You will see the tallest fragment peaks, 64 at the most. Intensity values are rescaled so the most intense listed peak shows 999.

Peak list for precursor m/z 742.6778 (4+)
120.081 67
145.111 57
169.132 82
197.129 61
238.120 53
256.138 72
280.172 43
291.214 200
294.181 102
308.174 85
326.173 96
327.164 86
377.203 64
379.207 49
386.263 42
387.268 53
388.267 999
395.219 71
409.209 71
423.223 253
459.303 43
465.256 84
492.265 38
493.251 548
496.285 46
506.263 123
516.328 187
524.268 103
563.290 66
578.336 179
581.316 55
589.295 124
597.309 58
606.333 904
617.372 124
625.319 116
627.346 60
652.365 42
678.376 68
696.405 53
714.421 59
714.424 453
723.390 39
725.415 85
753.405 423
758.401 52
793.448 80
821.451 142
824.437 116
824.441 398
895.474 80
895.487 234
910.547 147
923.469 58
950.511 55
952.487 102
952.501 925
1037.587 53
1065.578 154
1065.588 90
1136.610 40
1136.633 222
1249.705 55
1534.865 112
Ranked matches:
  (itraq4)-YANIFAAGIAIAIPPVETTPVPTGAPK(itraq4) (confidence 99%)
Chemical formula: C134[13C]6H223N31[15N]2O37; Precursor error: +3.2 ppm; Bonds covered: 19 of 26; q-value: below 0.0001; Protein's organism: Acidithiobacillus ferrooxidans; Observed mass: 2966.682 Da; Order taken from the database: A12-I13, P14-T19, P20-V21
Assigned peaks:
388.27,y(2)
952.50,b(8)
606.33,b(4)
493.25,b(3)
714.42,y(6)
753.41,b(5)
824.44,b(6)
423.22,internal PPVE
1136.63,b(10)
291.21,y(1)
516.33,y(4)
910.55,y(8)
617.37,y(5)
625.32,internal PPVETT
1534.87,y(14)
524.27,internal PPVET
294.18,internal PPV
326.17,internal PVE
1065.59,b(9)
327.16,internal PTGA
308.17,b(1)
465.26,a(3)
169.13,internal PV-CO
895.47,b(7)
120.08,imm. F
197.13,internal PV
145.11,cleaved tag
1249.71,b(11)
1037.59,a(9)
379.21,b(2)
459.30,y(3)

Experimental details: Organism of origin: Acidithiobacillus ferrooxidans ATCC 53993. Sample details: strain: ATCC 53993; material: cells; itraq mix: control (114), adapted to 100 mM CdSO4 (115), 60 min shock in 75 mM CdSO4 (116). Proteolysis: trypsin. Recorded on TripleTOF 5600.